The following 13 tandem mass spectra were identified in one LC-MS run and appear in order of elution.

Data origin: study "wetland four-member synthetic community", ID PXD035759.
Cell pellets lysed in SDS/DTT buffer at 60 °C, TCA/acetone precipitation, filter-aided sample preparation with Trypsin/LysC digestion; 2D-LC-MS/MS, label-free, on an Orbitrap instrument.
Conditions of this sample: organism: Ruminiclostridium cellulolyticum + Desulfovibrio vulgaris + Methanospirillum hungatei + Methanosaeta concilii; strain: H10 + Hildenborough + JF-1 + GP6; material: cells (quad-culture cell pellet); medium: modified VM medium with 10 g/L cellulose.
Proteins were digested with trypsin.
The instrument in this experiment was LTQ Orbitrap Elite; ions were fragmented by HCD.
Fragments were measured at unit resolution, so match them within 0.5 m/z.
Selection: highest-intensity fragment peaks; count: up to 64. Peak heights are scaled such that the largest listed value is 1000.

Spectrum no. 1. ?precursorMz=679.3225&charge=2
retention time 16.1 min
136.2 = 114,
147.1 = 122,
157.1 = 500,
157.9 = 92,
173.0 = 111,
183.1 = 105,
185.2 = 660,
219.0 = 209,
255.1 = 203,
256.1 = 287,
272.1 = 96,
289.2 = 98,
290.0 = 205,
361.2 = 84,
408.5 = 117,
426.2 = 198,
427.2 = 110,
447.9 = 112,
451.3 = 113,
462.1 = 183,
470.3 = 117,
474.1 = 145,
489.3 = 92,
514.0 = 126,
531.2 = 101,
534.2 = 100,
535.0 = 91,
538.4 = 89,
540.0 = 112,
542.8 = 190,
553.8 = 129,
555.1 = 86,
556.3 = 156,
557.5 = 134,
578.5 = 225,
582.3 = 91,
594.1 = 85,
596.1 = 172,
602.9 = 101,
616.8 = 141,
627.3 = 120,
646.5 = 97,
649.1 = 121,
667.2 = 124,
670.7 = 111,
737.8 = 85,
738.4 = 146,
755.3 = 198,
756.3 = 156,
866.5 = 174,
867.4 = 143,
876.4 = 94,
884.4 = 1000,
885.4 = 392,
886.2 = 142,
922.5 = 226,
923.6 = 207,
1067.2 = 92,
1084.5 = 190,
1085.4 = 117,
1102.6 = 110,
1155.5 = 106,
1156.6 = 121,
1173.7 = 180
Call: LAAW[+31.9898]EEAEHAAK - 90%
Precursor mass error: -0.4 ppm | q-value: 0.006 | Source protein: Rubrerythrin (Ccel_0902, B8I8P1) | Residues: 97-108 | Organism: Ruminiclostridium cellulolyticum | Stretches of unproven order: L1-A2, E6-E8
Peak assignments: y1+ (147.1); a2+ (157.1); b2+ (185.2); b3+ (256.1); y3+ (289.2); y4+ (426.2); y7+ (755.3); y8+ (884.4); y8+ 13C (885.4); y9+ (1102.6); y10-H2O+ (1155.5); y10+ (1173.7)

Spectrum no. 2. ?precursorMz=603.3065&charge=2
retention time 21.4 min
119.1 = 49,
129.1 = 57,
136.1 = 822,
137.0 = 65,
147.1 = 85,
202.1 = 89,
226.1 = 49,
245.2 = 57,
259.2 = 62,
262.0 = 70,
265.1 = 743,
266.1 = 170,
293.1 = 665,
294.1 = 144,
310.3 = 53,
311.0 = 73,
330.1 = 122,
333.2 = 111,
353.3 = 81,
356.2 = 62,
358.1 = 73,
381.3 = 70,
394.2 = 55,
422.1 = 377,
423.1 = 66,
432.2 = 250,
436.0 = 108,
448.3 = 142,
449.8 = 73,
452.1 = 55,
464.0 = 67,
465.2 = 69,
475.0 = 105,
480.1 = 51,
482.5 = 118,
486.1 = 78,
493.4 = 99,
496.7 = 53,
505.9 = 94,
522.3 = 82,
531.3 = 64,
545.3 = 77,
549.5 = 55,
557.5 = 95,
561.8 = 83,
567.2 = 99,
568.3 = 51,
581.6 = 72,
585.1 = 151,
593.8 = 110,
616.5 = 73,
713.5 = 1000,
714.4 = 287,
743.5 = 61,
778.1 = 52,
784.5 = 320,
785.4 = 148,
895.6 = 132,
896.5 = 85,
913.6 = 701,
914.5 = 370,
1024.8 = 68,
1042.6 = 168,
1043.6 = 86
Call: YEEAPAIVAN[+0.9840]K - 99%
Precursor mass error: +0.7 ppm | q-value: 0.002 | Source protein: Elongation factor G (Ccel_2879, B8I873) | Residues: 669-679 | Organism: Ruminiclostridium cellulolyticum | Stretches of unproven order: none
Peak assignments: y1-H2O+ (129.1); y1+ (147.1); y2-NH3+ (245.2); y2+ (262.0); a2+ (265.1); b2+ (293.1); y3+ (333.2); a3+ (394.2); b3+ (422.1); b3+ 13C (423.1); y4+ (432.2); y9-H2O++ (448.3); a4+ (465.2); b4+ (493.4); y5+ (545.3); y6+ (616.5); y7+ (713.5); y7+ 13C (714.4); y8+ (784.5); y8+ 13C (785.4); y9-H2O+ (895.6); y9+ (913.6); y9+ 13C (914.5); y10+ (1042.6); y10+ 13C (1043.6)

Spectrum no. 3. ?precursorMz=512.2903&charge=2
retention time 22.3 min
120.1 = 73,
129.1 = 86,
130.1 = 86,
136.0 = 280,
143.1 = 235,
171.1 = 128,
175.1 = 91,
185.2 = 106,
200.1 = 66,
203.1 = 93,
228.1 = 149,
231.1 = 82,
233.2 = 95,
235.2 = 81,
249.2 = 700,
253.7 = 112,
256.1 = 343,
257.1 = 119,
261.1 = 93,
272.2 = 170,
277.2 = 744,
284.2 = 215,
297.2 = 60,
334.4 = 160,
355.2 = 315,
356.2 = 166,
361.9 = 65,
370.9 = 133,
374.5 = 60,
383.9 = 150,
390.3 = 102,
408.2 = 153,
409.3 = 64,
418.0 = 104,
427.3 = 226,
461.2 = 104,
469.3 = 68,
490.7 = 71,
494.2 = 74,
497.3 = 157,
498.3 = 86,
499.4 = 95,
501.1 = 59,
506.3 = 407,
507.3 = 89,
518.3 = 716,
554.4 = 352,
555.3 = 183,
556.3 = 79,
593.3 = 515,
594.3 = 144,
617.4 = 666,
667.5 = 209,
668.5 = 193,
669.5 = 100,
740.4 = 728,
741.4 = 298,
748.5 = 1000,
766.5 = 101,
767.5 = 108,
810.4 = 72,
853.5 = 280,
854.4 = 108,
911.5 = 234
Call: GIIFSPHPR - 99%
Precursor mass error: -0.1 ppm | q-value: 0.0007 | Source protein: Aldehyde-alcohol dehydrogenase (Ccel_3198, B8I0G2) | Residues: 138-146 | Organism: Ruminiclostridium cellulolyticum | Stretches of unproven order: G1-I2
Peak assignments: F immonium (120.1); a2+ (143.1); b2+ (171.1); y1+ (175.1); y4++ (253.7); a3+ (256.1); y2+ (272.2); b3+ (284.2); y5++ (297.2); y6-H2O++ (361.9); y6++ (370.9); y3+ (409.3); y7++ (427.3); y4+ (506.3); y4+ 13C (507.3); b5+ (518.3); y5+ (593.3); y5+ 13C (594.3); y6+ (740.4); y6+ 13C (741.4); y7+ (853.5); y7+ 13C (854.4)

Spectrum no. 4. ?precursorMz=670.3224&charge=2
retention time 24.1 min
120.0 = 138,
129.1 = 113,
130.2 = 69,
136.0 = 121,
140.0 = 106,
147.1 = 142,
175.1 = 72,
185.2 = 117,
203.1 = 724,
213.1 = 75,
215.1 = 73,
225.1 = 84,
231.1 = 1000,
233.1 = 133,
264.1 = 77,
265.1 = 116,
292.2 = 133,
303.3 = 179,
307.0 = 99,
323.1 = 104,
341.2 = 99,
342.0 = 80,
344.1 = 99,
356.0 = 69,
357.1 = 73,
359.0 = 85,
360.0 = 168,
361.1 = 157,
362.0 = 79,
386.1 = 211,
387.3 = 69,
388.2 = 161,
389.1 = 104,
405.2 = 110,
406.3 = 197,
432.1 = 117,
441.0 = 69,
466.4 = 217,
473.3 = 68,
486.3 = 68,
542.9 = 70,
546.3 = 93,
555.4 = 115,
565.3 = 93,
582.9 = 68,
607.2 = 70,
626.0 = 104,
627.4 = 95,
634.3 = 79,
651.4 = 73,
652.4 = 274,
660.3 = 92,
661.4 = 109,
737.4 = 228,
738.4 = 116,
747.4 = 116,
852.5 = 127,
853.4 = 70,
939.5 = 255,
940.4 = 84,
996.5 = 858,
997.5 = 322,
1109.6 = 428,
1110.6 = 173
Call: TELGSDGN[+0.9840]VYGVK - 98%
Precursor mass error: -0.1 ppm | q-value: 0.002 | Source protein: coenzyme-B sulfoethylthiotransferase (mcrG, F4BXY2) | Residues: 176-188 | Organism: Methanothrix soehngenii | Stretches of unproven order: T1-E2, G11-V12
Peak assignments: y1-H2O+ (129.1); Y immonium (136.0); y1+ (147.1); a2+ (203.1); b2-H2O+ (213.1); b2+ (231.1); y3+ (303.3); b3+ (344.1); y4+ (466.4); y11++ (555.4); y5+ (565.3); b7+ (660.3); parent-H2O++ (661.4); y7+ (737.4); y7+ 13C (738.4); a8+ (747.4); y8+ (852.5); y8+ 13C (853.4); y9+ (939.5); y9+ 13C (940.4); y10+ (996.5); y10+ 13C (997.5); y11+ (1109.6); y11+ 13C (1110.6)

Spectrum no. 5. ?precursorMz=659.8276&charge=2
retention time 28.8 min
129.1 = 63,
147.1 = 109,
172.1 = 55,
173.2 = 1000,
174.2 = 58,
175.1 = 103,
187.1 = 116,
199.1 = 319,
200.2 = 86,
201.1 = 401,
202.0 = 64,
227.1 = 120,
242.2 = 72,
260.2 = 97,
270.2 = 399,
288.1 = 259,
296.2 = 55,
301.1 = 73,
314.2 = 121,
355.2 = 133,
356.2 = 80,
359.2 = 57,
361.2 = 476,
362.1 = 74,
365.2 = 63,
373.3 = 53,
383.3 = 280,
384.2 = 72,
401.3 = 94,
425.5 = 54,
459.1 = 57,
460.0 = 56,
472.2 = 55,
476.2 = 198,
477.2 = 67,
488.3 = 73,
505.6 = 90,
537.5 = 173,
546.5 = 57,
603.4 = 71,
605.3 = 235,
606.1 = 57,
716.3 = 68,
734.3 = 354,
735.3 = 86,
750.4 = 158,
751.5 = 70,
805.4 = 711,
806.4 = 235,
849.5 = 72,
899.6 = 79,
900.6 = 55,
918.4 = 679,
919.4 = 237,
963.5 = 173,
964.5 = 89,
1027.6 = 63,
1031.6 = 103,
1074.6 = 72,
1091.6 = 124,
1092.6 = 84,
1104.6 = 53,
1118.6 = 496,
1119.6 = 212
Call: SISILAEEN[+0.9840]GER - 98%
Precursor mass error: -0.4 ppm | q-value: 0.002 | Source protein: Transcriptional regulator, AbrB family (Ccel_3088, B8I054) | Residues: 121-132 | Organism: Ruminiclostridium cellulolyticum | Stretches of unproven order: S1-I2, G10-E11
Peak assignments: a2+ (173.2); y1+ (175.1); b2+ (201.1); a3+ (260.2); b3-H2O+ (270.2); b3+ (288.1); y3+ (361.2); y3+ 13C (362.1); a4+ (373.3); b4-H2O+ (383.3); b4+ (401.3); y4+ (476.2); y4+ 13C (477.2); y5+ (605.3); y5+ 13C (606.1); y6-H2O+ (716.3); y6+ (734.3); y6+ 13C (735.3); y7+ (805.4); y7+ 13C (806.4); y8+ (918.4); y8+ 13C (919.4); y9+ (1031.6); y10+ (1118.6); y10+ 13C (1119.6)

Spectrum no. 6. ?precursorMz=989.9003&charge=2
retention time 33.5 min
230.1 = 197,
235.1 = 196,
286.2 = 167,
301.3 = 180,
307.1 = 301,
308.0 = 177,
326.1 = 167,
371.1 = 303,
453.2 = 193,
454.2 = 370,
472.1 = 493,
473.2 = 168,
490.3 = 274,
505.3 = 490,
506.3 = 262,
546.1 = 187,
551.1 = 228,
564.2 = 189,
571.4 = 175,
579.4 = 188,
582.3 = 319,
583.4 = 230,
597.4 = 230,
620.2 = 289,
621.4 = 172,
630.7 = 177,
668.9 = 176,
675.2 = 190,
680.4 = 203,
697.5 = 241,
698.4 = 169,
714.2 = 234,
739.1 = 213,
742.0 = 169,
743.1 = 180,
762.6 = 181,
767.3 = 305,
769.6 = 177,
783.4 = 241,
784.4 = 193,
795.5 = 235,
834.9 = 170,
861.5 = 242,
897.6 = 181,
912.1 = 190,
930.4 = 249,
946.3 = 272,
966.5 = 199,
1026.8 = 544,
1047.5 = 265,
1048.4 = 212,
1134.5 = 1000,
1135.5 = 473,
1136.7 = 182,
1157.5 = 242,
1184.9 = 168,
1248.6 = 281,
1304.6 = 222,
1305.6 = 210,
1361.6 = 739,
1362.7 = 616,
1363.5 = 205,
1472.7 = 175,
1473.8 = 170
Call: EGSDTQGGISTYYDHYAD - 99%
Precursor mass error: -0.2 ppm | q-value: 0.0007 | Source protein: MurNAc-LAA domain-containing protein (Ccel_2221, B8I4Q9) | Residues: 294-311 | Organism: Ruminiclostridium cellulolyticum | Stretches of unproven order: E1-T5, G8-I9, H15-D18
Peak assignments: b4-H2O+ (371.1); b5-H2O+ (472.1); b5-H2O+ 13C (473.2); b5+ (490.3); y4+ (505.3); y5+ (620.2); b7+ (675.2); b8-H2O+ (714.2); y6+ (783.4); y7+ (946.3); y8+ (1047.5); y8+ 13C (1048.4); y9+ (1134.5); y9+ 13C (1135.5); y11+ (1304.6); y11+ 13C (1305.6); y12+ (1361.6); y12+ 13C (1362.7); y13-NH3+ (1472.7); y13-NH3+ 13C (1473.8)

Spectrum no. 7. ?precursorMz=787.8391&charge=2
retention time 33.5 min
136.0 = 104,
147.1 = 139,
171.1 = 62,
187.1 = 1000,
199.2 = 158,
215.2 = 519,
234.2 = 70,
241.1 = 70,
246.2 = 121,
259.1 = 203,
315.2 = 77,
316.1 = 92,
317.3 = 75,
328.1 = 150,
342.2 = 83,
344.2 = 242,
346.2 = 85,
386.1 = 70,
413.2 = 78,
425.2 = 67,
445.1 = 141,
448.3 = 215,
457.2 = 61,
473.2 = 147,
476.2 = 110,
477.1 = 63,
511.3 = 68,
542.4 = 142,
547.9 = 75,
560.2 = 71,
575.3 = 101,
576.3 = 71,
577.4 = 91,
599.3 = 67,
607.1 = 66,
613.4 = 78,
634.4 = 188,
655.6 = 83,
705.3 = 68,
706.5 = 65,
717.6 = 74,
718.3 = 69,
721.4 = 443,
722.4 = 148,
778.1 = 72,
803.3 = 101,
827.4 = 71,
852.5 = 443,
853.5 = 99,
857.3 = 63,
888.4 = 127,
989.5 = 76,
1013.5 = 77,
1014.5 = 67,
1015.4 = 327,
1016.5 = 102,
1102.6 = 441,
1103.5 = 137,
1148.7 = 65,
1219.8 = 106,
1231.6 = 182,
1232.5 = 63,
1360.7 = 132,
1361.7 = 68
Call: DVEESYMSGQ[+0.9840]MAVK - 95%
Precursor mass error: -0.2 ppm | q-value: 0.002 | Source protein: Pyrophosphate--fructose 6-phosphate 1-phosphotransferase (pfp, B8I4R1) | Residues: 313-326 | Organism: Ruminiclostridium cellulolyticum | Stretches of unproven order: D1-V2
Peak assignments: Y immonium (136.0); y1+ (147.1); a2+ (187.1); b2+ (215.2); y2+ (246.2); a3+ (316.1); y3+ (317.3); b3+ (344.2); y4+ (448.3); b4+ (473.2); b5-H2O+ (542.4); b5+ (560.2); y5+ (577.4); y6+ (634.4); b6-H2O+ (705.3); y7+ (721.4); y7+ 13C (722.4); y8+ (852.5); y8+ 13C (853.5); y9+ (1015.4); y9+ 13C (1016.5); y10+ (1102.6); y10+ 13C (1103.5); y11+ (1231.6); y11+ 13C (1232.5); y12+ (1360.7); y12+ 13C (1361.7)

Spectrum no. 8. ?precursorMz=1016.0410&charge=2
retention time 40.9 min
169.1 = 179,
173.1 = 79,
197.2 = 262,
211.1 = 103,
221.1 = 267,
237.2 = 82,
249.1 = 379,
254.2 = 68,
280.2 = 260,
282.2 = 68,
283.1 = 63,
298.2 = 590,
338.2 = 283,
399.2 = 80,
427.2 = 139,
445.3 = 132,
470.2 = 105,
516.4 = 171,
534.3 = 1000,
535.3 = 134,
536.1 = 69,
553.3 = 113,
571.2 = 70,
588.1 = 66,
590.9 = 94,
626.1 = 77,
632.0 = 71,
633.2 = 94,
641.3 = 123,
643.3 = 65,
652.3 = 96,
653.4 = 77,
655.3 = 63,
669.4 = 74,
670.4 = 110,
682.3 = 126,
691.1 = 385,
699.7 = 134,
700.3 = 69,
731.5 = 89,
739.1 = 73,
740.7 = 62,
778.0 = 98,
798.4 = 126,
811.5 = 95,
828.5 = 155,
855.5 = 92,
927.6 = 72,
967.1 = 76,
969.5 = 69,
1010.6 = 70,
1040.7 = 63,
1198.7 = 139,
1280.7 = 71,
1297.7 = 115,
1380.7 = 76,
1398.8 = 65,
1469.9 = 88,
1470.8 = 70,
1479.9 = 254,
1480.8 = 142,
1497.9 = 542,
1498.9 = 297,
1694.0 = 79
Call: VTVGTANGKPGDTVTVPVTFA - 90%
Precursor mass error: -0.5 ppm | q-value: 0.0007 | Source protein: Cellulosome anchoring protein cohesin region (Ccel_0728, B8I7V0) | Residues: 290-310 | Organism: Ruminiclostridium cellulolyticum | Stretches of unproven order: V1-N7, P10-T13, P17-V18, F20-A21
Peak assignments: a2+ (173.1); y2+ (237.2); b3-H2O+ (282.2); y3+ (338.2); y5+ (534.3); y5+ 13C (535.3); y6+ (633.2); b7+ (643.3); b8-H2O+ (682.3); b15-H2O++ (691.1); b8+ (700.3); b9-NH3+ (811.5); b9+ (828.5); b13+ (1198.7); b14-NH3+ (1280.7); b14+ (1297.7); b15-H2O+ (1380.7); b15+ (1398.8); b16-H2O+ (1479.9); b16+ (1497.9); b16+ 13C (1498.9); b18+ (1694.0)

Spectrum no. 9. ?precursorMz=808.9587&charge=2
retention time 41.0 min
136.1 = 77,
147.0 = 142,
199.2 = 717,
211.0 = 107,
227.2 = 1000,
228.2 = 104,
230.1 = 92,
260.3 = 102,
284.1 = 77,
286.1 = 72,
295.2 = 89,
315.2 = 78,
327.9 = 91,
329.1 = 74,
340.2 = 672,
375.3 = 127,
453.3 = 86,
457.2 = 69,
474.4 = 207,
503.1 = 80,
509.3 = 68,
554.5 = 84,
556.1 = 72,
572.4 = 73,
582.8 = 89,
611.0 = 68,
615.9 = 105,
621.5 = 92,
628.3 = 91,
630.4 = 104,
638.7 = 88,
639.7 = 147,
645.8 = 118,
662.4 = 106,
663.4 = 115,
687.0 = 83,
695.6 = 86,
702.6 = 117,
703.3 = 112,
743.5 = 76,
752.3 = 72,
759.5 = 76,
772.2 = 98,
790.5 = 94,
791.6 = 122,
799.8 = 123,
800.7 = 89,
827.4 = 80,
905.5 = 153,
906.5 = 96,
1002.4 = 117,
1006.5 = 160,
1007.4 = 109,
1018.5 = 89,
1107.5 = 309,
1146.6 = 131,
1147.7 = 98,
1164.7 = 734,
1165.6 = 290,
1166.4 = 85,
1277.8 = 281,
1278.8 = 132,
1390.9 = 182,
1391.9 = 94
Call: IILLGTTDQSTVN[+0.9840]IK - 98%
Precursor mass error: -0.3 ppm | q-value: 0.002 | Source protein: cellulase (Ccel_1809, B8I316) | Residues: 71-85 | Organism: Ruminiclostridium cellulolyticum | Stretches of unproven order: S10-T11
Peak assignments: y1+ (147.0); a2+ (199.2); b2+ (227.2); y2+ (260.3); b3+ (340.2); y3+ (375.3); b4+ (453.3); y4-NH3+ (457.2); y4+ (474.4); y10++ (554.5); y11++ (582.8); y6+ (662.4); y14-H2O++ (743.5); y14++ (752.3); y7+ (790.5); parent-H2O++ (799.8); b8+ (827.4); y8+ (905.5); y8+ 13C (906.5); y9+ (1006.5); y9+ 13C (1007.4); y10+ (1107.5); y11-H2O+ (1146.6); y11-H2O+ 13C (1147.7); y11+ (1164.7); y11+ 13C (1165.6); y12+ (1277.8); y12+ 13C (1278.8); y13+ (1390.9); y13+ 13C (1391.9)

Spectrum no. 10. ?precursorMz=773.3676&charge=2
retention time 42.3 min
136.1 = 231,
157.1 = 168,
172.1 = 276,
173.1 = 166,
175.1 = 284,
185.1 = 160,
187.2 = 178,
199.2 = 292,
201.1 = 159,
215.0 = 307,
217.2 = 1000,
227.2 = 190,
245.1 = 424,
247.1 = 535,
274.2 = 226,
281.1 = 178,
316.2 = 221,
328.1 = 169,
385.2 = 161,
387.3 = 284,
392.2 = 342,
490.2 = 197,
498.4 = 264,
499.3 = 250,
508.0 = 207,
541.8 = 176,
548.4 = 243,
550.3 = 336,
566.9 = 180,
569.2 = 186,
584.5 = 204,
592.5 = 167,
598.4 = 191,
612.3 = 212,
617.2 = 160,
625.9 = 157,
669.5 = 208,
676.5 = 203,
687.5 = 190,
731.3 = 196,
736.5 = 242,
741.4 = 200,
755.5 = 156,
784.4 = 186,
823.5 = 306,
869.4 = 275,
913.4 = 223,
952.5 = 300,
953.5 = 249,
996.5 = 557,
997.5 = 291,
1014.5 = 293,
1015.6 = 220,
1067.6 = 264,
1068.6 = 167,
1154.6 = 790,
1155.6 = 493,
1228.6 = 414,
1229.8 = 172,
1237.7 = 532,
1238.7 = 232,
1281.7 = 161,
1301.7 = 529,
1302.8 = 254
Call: LLGDVNGDETVDAID - 99%
Precursor mass error: +0.0 ppm | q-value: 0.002 | Source protein: Endoglucanase F (celCCF, P37698) | Residues: 664-678 | Organism: Ruminiclostridium cellulolyticum | Stretches of unproven order: G3-V5, V11-D12, I14-D15
Peak assignments: a2+ (199.2); b2+ (227.2); y2+ (247.1); b5+ (498.4); a6+ (584.5); b6+ (612.3); b7+ (669.5); b8+ (784.4); b9+ (913.4); b10-H2O+ (996.5); b10+ (1014.5); b10+ 13C (1015.6); b12+ (1228.6); b12+ 13C (1229.8); b13-H2O+ (1281.7)

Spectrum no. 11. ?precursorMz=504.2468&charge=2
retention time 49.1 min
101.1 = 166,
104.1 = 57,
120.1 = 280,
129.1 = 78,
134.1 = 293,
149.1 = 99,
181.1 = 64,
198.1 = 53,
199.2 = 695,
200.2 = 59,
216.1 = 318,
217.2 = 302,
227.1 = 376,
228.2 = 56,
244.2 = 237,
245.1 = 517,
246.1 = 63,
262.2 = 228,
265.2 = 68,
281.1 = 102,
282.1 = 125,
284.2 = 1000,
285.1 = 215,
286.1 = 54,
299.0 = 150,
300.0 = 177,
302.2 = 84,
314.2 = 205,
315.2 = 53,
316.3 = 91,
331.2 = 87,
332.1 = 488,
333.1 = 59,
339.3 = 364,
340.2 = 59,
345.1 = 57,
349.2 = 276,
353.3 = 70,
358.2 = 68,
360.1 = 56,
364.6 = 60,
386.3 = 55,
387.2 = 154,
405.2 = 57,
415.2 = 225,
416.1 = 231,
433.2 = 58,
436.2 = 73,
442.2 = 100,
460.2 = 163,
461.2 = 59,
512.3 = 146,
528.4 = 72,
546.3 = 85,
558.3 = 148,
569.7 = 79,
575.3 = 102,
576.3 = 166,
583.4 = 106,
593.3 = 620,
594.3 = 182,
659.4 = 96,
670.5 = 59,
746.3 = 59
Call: LLGMPFSQN[+0.9840] - 95%
Precursor mass error: -0.3 ppm | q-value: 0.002 | Source protein: Large ribosomal subunit protein uL5 (rplE, B8I7Z1) | Residues: 172-180 | Organism: Ruminiclostridium cellulolyticum | Stretches of unproven order: none
Peak assignments: M immonium (104.1); F immonium (120.1); y1+ (134.1); a2+ (199.2); b2+ (227.1); y2-H2O+ (244.2); y2-NH3+ (245.1); y2+ (262.2); b3+ (284.2); y3-H2O+ (331.2); y3-NH3+ (332.1); y3+ (349.2); a4+ (387.2); b4+ (415.2); b5+ (512.3); y5-H2O+ (575.3); y5-NH3+ (576.3); y5+ (593.3); y5+ 13C (594.3); b6+ (659.4); b7+ (746.3)

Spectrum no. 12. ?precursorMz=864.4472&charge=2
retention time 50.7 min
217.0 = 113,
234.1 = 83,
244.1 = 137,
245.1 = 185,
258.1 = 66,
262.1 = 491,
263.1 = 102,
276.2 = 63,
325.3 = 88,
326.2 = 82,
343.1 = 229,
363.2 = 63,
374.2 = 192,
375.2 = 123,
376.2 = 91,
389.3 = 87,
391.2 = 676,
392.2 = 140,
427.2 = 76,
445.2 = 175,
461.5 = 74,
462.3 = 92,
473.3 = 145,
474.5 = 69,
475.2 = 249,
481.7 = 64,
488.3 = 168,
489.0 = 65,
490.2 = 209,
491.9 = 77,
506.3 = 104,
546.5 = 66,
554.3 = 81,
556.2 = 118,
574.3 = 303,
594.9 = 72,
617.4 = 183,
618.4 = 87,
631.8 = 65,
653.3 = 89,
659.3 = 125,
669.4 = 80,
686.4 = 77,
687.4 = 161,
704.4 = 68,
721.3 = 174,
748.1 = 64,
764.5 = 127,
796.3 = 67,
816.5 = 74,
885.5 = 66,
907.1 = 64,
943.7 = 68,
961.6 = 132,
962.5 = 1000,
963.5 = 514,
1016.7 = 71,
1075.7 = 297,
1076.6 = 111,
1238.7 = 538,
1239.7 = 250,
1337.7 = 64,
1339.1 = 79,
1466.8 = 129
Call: FNEVYLPTFQ[+0.9840]VIEK - 98%
Precursor mass error: -1.1 ppm | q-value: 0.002 | Source protein: Extracellular solute-binding protein family 1 (Ccel_2112, B8I424) | Residues: 248-261 | Organism: Ruminiclostridium cellulolyticum | Stretches of unproven order: F1-N2, P7-T8, E13-K14
Peak assignments: a2+ (234.1); b2-H2O+ (244.1); b2-NH3+ (245.1); y2-H2O+ (258.1); b2+ (262.1); y2+ (276.2); a3+ (363.2); b3-NH3+ (374.2); y3+ (389.3); b3+ (391.2); b3+ 13C (392.2); a4+ (462.3); b4-NH3+ (473.3); y8++ (481.7); y4+ (488.3); b4+ (490.2); y5+ (617.4); y5+ 13C (618.4); b5+ (653.3); y11++ (669.4); y6+ (764.5); y8+ (962.5); y8+ 13C (963.5); y9+ (1075.7); y9+ 13C (1076.6); y10+ (1238.7); y10+ 13C (1239.7); y11+ (1337.7); y12+ (1466.8)

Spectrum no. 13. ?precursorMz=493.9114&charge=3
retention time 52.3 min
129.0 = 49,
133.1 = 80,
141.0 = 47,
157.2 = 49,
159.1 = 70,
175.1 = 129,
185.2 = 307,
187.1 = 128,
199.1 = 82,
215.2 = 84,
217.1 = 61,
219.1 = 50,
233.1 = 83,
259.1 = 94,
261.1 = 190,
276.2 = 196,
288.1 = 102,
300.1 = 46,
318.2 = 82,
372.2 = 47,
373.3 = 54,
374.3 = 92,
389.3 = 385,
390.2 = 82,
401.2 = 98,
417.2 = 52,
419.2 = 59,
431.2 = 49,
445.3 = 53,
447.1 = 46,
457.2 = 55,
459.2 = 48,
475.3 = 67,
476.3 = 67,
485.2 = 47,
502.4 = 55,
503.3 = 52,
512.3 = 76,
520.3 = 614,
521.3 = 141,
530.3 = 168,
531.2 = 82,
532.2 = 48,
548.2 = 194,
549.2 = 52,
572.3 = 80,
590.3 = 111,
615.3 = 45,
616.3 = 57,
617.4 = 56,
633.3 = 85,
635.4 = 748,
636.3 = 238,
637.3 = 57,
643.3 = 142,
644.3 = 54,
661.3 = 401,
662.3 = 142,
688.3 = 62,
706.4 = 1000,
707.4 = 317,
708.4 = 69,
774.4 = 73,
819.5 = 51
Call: MQ[+0.9840]ITDAIADMLTR - 95%
Precursor mass error: +1.0 ppm | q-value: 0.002 | Source protein: Small ribosomal subunit protein uS8 (rpsH, B8I7Z3) | Residues: 1-13 | Organism: Ruminiclostridium cellulolyticum | Stretches of unproven order: M1-Q2
Peak assignments: y1-H2O+ (157.2); y1+ (175.1); a2+ (233.1); b2+ (261.1); y2+ (276.2); y5++ (318.2); y3-NH3+ (372.2); b3+ (374.3); y3+ (389.3); y3+ 13C (390.2); y7-H2O++ (401.2); b4-H2O+ (457.2); b4+ (475.3); y4+ (520.3); y4+ 13C (521.3); b5-H2O+ (572.3); b5+ (590.3); y5+ (635.4); y5+ 13C (636.3); b6-H2O+ (643.3); b6-H2O+ 13C (644.3); b6+ (661.3); b6+ 13C (662.3); y6-H2O+ (688.3); y6+ (706.4); y6+ 13C (707.4); b7+ (774.4); y7+ (819.5)